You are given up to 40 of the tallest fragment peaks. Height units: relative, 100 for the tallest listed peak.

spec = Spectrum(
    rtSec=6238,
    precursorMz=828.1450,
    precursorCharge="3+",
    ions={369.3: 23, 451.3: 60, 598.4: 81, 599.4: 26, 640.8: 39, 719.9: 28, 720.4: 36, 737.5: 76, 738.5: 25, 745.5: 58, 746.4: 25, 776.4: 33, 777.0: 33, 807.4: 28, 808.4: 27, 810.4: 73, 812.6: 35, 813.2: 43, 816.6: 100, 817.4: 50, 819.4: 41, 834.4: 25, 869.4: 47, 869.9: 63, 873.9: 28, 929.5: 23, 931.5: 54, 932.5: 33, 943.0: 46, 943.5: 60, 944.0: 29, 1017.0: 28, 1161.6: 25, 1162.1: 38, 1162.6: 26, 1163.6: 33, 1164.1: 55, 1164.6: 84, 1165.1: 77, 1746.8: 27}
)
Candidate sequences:
- (+304.21)-K(+304.21)PGNFQGTLDAFFK(+304.21)	very strong, 99%
Monoisotopic mass: 2481.4202 Da
Bonds covered: 8 of 13
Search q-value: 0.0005
Organism: Homo sapiens
Neutral mass: 2481.413 Da
Residues the ladder does not order: P2-Q6, G7-T8
Ion assignments: b1++ = 369.3, y1 = 451.3, y2 = 598.4, y2 iso1 = 599.4, b6++ = 640.8, b8++ = 720.4, b1 = 737.5, b1 iso1 = 738.5, y3 = 745.5, y3 iso1 = 746.4, b9++ = 776.4, y4 = 816.6, y4 iso1 = 817.4, b10++ or b2 = 834.4, b11++ = 869.9, y13++ = 873.9, y5 = 931.5, y5 iso1 = 932.5, b12++ = 943.5, b13++ = 1017.0

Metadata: Organism of origin: Homo sapiens. The sample: strain: Ramos; material: cells; extract: streptavidin enrichment of probe-labelled proteins (protein-directed ABPP); method: TMT multiplex, MS3, Orbitrap; multiplexed conditions: DMSO or competitors FWG-1A, FWG-1B, FWG-2A, FWG-2B (50 µM, 3 h) followed by alkyne probes FWG-3A, FWG-3B, FWG-4A, FWG-4B (10 µM, 1 h); fraction: 10. Cleaved with trypsin. The data were collected using CID fragmentation. Fragment tolerance: 0.5 m/z.